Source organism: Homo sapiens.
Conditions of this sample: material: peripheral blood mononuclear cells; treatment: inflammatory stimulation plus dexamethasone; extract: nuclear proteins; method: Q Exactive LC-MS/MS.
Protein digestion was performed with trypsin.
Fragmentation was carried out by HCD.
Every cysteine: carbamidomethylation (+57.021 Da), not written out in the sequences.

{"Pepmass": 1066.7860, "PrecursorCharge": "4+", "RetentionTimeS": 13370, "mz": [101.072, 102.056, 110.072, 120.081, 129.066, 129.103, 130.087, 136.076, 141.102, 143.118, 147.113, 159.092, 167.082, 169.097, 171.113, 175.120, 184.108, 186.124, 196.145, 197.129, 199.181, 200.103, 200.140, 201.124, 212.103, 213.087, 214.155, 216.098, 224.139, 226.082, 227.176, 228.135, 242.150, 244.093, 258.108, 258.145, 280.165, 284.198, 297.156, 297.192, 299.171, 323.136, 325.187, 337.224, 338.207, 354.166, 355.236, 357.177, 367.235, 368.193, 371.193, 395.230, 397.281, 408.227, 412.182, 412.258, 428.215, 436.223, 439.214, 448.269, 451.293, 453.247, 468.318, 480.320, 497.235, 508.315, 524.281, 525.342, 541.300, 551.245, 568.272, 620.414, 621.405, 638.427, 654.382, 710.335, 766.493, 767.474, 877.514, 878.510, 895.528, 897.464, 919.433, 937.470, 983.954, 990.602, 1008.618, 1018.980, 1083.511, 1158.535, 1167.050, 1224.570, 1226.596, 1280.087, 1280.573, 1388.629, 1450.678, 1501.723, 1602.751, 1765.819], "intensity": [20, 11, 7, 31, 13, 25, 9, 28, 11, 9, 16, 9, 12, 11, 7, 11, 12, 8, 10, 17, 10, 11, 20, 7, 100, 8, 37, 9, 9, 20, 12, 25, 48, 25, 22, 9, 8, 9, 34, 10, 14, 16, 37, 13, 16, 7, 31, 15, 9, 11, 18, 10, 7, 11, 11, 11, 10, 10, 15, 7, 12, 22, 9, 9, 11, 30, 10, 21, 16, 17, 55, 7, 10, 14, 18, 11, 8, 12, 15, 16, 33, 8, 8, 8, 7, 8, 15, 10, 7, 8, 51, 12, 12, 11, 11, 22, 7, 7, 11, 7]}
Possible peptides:
  QILLGIQELLNEPNIQDPAQAEAYTIYCQNRVEYEK [99%]
Modified residues: only the fixed ones | Chemical formula: C188H295N49O62S | Explained intensity: 78% | Protein match: SUMO-conjugating enzyme UBC9 (UBE2I, P63279) | Precursor neutral mass: 4263.115 Da
Labelled peaks:
101.072,a1
102.056,imm(E)
129.103,y1-H2O
130.087,y1-NH3
136.076,imm(Y)
141.102,int. PA-CO
143.118,int. LG-CO
147.113,y1
169.097,int. PA
171.113,int. LG
184.108,int. PN-CO
199.181,int. IL-CO
200.103,int. AQ
200.140,int. LN-CO
212.103,int. PN
213.087,int. DP
214.155,a2
216.098,int. NE-CO
224.139,b2-H2O
226.082,int. NE-H2O
227.176,int. IL
228.135,int. LN
242.150,b2
244.093,int. NE
258.108,int. QE
258.145,y2-H2O
284.198,int. LLG
297.156,int. PAQ
299.171,int. GIQ
325.187,int. PNI
337.224,b3-H2O
338.207,b3-NH3
355.236,b3
357.177,int. LNE
368.193,int. PAQA
371.193,int. IQE
397.281,int. ILLG
412.182,int. QDPA
412.258,int. LGIQ
428.215,int. GIQE
439.214,y3
451.293,b4-NH3
453.247,int. PNIQ
468.318,b4
497.235,int. PAQAE
508.315,b5-NH3
525.342,b5
551.245,y4-NH3
568.272,y4
620.414,b6-H2O
621.405,b6-NH3
638.427,b6
766.493,b7
877.514,b8-H2O
878.510,b8-NH3
895.528,b8
937.470,y7
990.602,b9-H2O
1008.618,b9
1018.980,y16++
1158.535,y19-NH3++
1167.050,y19++
1224.570,y20++
1280.087,y21-NH3++
1388.629,y10
1450.678,y24++
1501.723,y11
1602.751,y12
1765.819,y13